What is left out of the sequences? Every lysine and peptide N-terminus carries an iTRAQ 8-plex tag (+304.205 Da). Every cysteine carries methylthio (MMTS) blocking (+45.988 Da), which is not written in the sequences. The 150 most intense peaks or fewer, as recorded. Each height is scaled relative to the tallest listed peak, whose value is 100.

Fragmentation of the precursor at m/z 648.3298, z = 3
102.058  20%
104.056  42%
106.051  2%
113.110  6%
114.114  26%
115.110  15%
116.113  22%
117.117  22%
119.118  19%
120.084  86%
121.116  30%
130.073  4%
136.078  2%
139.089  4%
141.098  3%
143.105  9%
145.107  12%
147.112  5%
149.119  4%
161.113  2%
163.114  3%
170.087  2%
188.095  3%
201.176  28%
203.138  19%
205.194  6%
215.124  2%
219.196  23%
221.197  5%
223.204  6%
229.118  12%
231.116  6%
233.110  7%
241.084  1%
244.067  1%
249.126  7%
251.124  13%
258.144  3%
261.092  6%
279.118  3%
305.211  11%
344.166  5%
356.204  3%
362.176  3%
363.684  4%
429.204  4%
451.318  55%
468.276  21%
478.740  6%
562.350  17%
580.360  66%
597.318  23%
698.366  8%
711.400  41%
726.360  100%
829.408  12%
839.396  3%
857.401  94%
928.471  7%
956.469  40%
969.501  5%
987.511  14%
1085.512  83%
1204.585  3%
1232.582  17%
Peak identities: 451.318 y1 +K; 580.360 y2 +E; 711.400 y3 +M; 356.204 y3^2+; 987.511 y5 +EF; 468.276 b1 +Y; 597.318 b2 +E; 726.360 b3 +E; 857.401 b4 +M; 956.469 b5 +V; 1085.512 b6 +E; 1232.582 b7 +F; 562.350 y2-H2O; 969.501 y5-H2O; 839.396 b4-H2O; 698.366 a3; 829.408 a4; 928.471 a5; 1204.585 a7; 229.118 int(VE); 231.116 int(MV); 261.092 int(EM); 279.118 int(FM); 136.078 immonium Y; 305.211 whole tag; 113.110 reporter ion; 114.114 reporter ion; 115.110 reporter ion; 116.113 reporter ion; 117.117 reporter ion; 119.118 reporter ion; 121.116 reporter ion
Likeliest peptide: YEEMVEFMEK
Match confidence: 99%
Also possible: n/a
Modified residues: only the fixed ones
Formula: C73[13C]14H135N17[15N]2O26S2
Error: -0.1 ppm
Share of listed intensity explained: 70%
Bonds covered: 9 of 9

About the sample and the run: Organisms in this study: Lupinus albus and Lupinus mutabilis. Sample details: material: embryonic axes; time: 96 h in vitro culture; medium: Heller medium. Proteins were subjected to digestion with trypsin. Spectrometer: Q Exactive.